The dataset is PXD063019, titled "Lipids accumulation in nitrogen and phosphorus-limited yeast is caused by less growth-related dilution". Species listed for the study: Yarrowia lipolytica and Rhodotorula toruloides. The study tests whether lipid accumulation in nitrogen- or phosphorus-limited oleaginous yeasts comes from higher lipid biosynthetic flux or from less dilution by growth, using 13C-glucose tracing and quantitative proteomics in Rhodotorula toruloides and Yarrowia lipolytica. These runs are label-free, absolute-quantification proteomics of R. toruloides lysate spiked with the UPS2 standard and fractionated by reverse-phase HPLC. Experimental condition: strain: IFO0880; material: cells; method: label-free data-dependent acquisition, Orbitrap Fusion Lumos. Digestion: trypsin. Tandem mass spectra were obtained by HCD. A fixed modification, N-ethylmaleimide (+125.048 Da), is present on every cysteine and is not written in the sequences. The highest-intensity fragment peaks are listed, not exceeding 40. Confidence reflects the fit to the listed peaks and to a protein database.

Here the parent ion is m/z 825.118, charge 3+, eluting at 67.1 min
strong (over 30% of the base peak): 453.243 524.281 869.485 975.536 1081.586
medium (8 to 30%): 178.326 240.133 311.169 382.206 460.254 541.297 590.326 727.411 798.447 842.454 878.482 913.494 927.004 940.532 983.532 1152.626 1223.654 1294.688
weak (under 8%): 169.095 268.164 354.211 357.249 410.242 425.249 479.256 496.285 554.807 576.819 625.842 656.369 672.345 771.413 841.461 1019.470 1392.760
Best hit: AAPAAAAPPPPAPVAAAPAAAVADEPLK (confident, 99%)
PTMs: none; Formula: C113H181N29O33; Monoisotopic mass: 2472.3377 Da; Intensity explained: 83%; Cleavages seen: 17 of 27; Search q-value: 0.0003; Order taken from the database: A1-P3, P10-A12, P13-V14, P18-A19, A23-E25, P26-K28
Peaks accounted for:
m/z 169.095: int AP
m/z 240.133: b3
m/z 268.164: int APV
m/z 311.169: b4
m/z 354.211: a5
m/z 357.249: y3
m/z 382.206: b5
m/z 425.249: a6
m/z 453.243: b6
m/z 460.254: int PPPPA
m/z 479.256: int PAAAAP
m/z 496.285: a7
m/z 524.281: b7
m/z 541.297: y11²⁺
m/z 576.819: y12²⁺
m/z 672.345: y6
m/z 771.413: y7
m/z 842.454: y8
m/z 869.485: y19-H2O²⁺
m/z 878.482: y19²⁺
m/z 913.494: y9
m/z 927.004: y20²⁺
m/z 975.536: y21²⁺
m/z 983.532: b12
m/z 1081.586: y11
m/z 1152.626: y12
m/z 1223.654: y13
m/z 1294.688: y14
m/z 1392.760: b17